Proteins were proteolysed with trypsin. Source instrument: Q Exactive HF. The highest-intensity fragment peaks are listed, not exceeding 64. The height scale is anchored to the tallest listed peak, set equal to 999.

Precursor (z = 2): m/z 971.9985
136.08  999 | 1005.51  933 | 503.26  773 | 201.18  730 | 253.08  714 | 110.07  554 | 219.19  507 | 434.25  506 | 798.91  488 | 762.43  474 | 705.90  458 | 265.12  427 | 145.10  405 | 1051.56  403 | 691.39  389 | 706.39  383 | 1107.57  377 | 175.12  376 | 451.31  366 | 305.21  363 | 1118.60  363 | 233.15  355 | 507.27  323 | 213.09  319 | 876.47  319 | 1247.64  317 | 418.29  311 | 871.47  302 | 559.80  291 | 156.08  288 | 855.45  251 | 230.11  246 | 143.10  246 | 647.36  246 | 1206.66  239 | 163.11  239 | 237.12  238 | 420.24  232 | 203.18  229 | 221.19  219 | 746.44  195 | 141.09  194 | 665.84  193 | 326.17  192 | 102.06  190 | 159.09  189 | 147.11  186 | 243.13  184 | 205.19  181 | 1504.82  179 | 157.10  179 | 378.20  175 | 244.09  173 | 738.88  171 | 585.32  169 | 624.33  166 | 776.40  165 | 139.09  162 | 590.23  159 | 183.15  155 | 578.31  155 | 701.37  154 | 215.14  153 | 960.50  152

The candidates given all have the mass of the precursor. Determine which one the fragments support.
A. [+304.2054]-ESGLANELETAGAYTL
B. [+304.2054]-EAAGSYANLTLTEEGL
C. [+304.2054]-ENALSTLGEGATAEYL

A fits best.

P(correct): 0.99
Fragment assignments: imm. E = 102.06 | imm. Y = 136.08 | y2-18 = 215.14 | internal TAG = 230.11 | y2 = 233.15 | y3-18 = 378.20 | b1 = 434.25 | b3 = 578.31 | b4 = 691.39 | b5 = 762.43 | b6 = 876.47 | b7 = 1005.51 | b8 = 1118.60 | b9 = 1247.64